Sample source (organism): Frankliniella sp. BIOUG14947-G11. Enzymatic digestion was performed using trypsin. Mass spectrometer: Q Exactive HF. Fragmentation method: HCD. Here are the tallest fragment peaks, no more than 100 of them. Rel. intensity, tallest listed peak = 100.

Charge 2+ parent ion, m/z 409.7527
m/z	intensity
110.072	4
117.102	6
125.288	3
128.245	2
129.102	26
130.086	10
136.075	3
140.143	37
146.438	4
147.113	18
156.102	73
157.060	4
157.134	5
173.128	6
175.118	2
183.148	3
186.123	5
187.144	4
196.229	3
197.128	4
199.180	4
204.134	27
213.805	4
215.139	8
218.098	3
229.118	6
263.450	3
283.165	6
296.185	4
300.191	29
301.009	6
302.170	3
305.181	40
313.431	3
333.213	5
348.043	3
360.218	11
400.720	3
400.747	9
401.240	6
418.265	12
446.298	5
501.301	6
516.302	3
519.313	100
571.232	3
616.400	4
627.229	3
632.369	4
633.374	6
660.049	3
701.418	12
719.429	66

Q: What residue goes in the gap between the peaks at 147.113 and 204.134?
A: Difference 57.021, in line with glycine (G) (residue mass 57.021).

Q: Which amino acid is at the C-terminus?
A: It is lysine (K).

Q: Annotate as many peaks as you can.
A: 129.10: y1-H2O; 130.09: y1-NH3; 147.11: y1; 186.12: y2-H2O; 187.14: int TL-CO; 197.13: int TL-H2O; 204.13: y2; 215.14: int TL; 283.17: b2-NH3; 300.19: b2; 302.17: int K(lac)T; 305.18: y3; 360.22: y6++; 400.75: prec-H2O++; 401.24: b3; 418.27: y4; 501.30: y5-H2O; 516.30: int K(lac)TLT; 519.31: y5; 701.42: y6-H2O; 719.43: y6

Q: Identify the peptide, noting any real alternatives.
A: VK(lac)TLTGK
How sure: probable

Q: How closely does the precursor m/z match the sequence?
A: Since the calculated m/z is 409.7527, the error works out to -0.1 ppm.

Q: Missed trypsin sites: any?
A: None.

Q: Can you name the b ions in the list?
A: b2 and b3.